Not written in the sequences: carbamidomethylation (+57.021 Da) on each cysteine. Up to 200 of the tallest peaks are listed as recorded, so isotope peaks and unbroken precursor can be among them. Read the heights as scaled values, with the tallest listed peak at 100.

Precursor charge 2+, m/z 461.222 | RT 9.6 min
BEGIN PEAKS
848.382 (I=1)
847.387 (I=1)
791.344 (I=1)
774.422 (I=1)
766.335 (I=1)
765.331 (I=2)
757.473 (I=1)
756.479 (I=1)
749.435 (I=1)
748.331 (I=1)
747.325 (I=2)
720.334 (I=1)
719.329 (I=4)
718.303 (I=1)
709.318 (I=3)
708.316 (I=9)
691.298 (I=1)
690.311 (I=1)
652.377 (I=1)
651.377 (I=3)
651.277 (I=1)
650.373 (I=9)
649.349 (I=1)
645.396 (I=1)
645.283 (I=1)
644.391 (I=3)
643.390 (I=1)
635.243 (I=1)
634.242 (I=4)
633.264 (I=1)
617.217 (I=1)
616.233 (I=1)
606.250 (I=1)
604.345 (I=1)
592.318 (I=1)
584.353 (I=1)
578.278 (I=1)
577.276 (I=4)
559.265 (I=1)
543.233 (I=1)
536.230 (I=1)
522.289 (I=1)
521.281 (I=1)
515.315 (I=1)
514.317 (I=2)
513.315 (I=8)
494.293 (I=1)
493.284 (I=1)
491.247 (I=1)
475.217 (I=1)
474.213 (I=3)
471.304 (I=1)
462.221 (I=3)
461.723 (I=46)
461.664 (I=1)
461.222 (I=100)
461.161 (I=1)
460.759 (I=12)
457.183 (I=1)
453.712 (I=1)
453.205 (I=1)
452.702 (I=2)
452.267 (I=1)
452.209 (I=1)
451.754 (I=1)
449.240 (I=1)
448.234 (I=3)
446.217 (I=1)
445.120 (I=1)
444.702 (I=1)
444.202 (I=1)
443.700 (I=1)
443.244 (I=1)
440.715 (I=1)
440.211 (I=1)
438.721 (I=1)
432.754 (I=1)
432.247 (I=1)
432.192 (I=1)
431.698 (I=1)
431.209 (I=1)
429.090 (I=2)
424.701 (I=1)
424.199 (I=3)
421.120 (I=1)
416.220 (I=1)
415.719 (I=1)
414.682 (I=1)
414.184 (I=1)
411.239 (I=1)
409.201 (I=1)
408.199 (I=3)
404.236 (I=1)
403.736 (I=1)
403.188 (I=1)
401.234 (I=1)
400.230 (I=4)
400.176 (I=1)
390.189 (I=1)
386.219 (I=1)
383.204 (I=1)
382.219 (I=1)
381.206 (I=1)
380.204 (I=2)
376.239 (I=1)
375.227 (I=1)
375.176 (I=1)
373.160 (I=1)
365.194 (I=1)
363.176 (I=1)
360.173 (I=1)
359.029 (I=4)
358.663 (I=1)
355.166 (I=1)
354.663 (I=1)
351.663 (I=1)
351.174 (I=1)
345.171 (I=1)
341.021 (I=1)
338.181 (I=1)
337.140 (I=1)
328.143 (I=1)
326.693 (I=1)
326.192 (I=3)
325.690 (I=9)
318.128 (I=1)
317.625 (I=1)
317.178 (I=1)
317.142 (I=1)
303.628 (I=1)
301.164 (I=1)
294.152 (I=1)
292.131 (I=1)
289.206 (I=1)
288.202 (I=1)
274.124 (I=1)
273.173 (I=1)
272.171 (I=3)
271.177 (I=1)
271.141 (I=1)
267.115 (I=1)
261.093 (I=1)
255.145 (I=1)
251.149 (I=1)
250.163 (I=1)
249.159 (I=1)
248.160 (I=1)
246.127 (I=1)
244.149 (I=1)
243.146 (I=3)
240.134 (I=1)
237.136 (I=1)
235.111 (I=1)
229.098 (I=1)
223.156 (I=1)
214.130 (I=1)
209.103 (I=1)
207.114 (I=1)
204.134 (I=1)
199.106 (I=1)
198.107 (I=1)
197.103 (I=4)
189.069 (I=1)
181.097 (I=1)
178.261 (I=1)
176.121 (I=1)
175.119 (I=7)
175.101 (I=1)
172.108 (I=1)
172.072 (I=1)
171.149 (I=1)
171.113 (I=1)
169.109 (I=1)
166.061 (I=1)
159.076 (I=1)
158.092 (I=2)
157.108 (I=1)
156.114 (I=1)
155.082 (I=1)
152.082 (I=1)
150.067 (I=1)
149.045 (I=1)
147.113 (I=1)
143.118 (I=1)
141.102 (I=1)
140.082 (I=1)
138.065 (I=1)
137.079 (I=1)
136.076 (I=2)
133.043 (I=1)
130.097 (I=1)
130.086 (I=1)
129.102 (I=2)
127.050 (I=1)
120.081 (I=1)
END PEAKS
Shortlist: {"GRMECIR": "90%"}
Intensity explained: 61%
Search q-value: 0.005
Observed mass: 920.429 Da
Labelled peaks: 461.222 precursor++ | 461.723 precursor++ 13C | 708.316 y_5 | 175.119 y_1 | 634.242 b_5 | 197.103 b_2-NH3 | 577.276 y_4 | 719.329 a_6 | 424.199 y_6-NH3++ | 474.213 b_4 | 448.234 y_3 | 709.318 y_5 13C | 462.221 precursor++ 13C2 | 747.325 b_6 | 158.092 y_1-NH3 | 214.130 b_2 | 635.243 b_5 13C | 720.334 a_6 13C | 424.701 y_6-NH3++ 13C | 578.278 y_4 13C | 847.387 y_6-NH3 | 317.625 b_5++ | 288.202 y_2 | 328.143 b_3-NH3 | 431.209 y_3-NH3 | 748.331 b_6 13C | 271.177 y_2-NH3 | 354.663 y_5++ | 606.250 a_5 | 446.217 a_4 | 475.217 b_4 13C | 848.382 y_6-NH3 13C | 616.233 b_5-H2O | 449.240 y_3 13C | 559.265 y_4-H2O | 133.043 C(cam) immonium | 345.171 b_3 | 176.121 y_1 13C | 355.166 y_5++ 13C | 198.107 b_2-NH3 13C | 157.108 y_1-H2O | 690.311 y_5-H2O | 318.128 b_5++ 13C | 421.120 int MEC | 617.217 b_5-NH3 | 317.178 a_3 | 289.206 y_2 13C | 457.183 b_4-NH3 | 229.098 b_4-NH3++

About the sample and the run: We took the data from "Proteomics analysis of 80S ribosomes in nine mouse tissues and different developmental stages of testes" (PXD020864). The sample analysed here came from Mus musculus. Sample details: material: kidney; time: adult; extract: 80S ribosome (monosome) proteins. enzyme=trypsin. Note that the data were acquired on Orbitrap Fusion Lumos with HCD fragmentation.